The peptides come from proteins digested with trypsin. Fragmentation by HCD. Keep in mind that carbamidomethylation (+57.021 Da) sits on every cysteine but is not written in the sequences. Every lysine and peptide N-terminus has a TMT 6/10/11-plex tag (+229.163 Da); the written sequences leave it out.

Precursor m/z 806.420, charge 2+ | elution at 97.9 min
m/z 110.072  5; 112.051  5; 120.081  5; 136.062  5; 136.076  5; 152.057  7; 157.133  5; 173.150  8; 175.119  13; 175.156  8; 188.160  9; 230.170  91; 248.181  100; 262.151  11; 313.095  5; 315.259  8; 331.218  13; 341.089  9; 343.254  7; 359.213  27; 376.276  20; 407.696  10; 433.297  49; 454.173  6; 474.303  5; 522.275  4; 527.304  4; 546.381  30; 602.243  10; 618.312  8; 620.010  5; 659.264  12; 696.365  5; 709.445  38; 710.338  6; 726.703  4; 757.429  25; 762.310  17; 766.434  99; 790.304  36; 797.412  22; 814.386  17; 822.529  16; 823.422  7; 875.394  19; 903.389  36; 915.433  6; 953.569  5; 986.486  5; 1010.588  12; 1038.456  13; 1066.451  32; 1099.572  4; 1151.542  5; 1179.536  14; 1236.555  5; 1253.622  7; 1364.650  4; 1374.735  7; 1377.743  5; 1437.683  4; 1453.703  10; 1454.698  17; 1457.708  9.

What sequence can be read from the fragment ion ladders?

A neutral mass of 1610.825 Da follows from the precursor at m/z 806.420 with charge 2+.

We read the y series from the C-terminus, starting from water plus a proton (19.018):
y1 376.276: +357.258 = K(+229.16)
y2 433.297: +57.021 = G
y3 546.381: +113.084 = L/I
y4 709.445: +163.064 = Y
y5 822.529: +113.084 = L/I
y6 953.569: +131.040 = M
y7 1010.588: +57.019 = G
y8 1253.622: +243.034 = Y(+79.97)
MH+ minus the last y ion: 358.21 = E with the terminal +229.16

b series | from N-terminus | start H+ (1.007):
b1 359.213: +358.206 = E with the terminal +229.16
b2 602.243: +243.030 = Y(+79.97)
b3 659.264: +57.021 = G
b4 790.304: +131.040 = M
b5 903.389: +113.085 = L/I
b6 1066.451: +163.062 = Y
b7 1179.536: +113.085 = L/I
b8 1236.555: +57.019 = G
(MH+ - H2O) less the final b ion: 357.27 = K(+229.16)

Calculated mass 1610.819 Da; matched peptide EY(ph)GMIYLGK. The masses do not tell L from I, so that choice is not read from the ladders.

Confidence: 0.99
Annotated peaks: 376.28 y1; 433.30 y2; 546.38 y3; 709.45 y4; 822.53 y5; 953.57 y6; 1010.59 y7; 1253.62 y8; 359.21 b1; 602.24 b2; 659.26 b3; 790.30 b4; 903.39 b5; 1066.45 b6; 1179.54 b7; 1236.56 b8; 331.22 a1; 762.31 a4; 875.39 a5; 1038.46 a6; 1151.54 a7; 757.43 precursor-H3PO4++; 797.41 precursor-H2O++; 136.08 immonium Y; 230.17 cleaved tag